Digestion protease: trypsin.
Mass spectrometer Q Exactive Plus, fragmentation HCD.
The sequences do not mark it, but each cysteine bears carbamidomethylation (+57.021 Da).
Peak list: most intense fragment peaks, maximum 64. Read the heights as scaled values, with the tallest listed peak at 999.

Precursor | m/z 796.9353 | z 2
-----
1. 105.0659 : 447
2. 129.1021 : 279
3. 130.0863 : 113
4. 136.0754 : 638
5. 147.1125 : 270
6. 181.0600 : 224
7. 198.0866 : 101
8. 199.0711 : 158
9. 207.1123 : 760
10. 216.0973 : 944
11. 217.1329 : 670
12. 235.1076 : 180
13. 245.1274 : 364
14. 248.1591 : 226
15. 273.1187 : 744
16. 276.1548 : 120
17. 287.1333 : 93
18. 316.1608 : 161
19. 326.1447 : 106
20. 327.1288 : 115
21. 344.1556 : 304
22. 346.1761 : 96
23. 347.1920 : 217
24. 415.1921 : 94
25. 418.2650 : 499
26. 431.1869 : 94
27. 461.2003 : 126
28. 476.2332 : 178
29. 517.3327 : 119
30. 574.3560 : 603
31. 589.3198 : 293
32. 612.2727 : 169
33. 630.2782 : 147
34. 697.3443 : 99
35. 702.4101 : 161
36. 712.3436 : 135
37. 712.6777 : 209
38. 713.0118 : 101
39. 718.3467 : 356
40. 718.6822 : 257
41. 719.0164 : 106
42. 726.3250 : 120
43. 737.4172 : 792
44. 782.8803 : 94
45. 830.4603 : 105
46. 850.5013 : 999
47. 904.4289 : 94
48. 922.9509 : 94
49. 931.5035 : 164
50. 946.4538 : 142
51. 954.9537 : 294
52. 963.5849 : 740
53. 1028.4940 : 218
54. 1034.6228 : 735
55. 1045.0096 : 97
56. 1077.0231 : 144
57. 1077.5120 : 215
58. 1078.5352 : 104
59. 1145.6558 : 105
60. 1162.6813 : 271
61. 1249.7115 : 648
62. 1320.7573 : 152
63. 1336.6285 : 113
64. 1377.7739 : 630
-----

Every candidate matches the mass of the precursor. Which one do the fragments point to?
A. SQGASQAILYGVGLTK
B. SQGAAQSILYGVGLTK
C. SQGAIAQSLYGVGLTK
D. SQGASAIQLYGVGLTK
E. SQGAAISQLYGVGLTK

Chosen: A (SQGASQAILYGVGLTK). Tally of matched b and y ions: 18 for A, 16 for B, 13 for C, 15 for D and 14 for E.

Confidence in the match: 99%
Interpreted peaks:
147.11 → y1
248.16 → y2
418.27 → y4
517.33 → y5
574.36 → y6
737.42 → y7
850.50 → y8
963.58 → y9
1034.62 → y10
1162.68 → y11
1249.71 → y12
1320.76 → y13
1377.77 → y14
216.10 → b2
273.12 → b3
344.16 → b4
431.19 → b5
630.28 → b7
129.10 → y1-H2O
130.09 → y1-NH3
1145.66 → y11-NH3
198.09 → b2-H2O
199.07 → b2-NH3
326.14 → b4-H2O
327.13 → b4-NH3
612.27 → b7-H2O
316.16 → a4
287.13 → int(ASQ)
136.08 → Y immonium
Likely also present: AYPFTDEKVEEM[+15.9949]TQILEAEK (3+), giving b2 235.11, y2 276.15, y3 347.19, y4 476.23, y5 589.32, y7 830.46, y8 931.50, y9 1078.54, y11 1336.63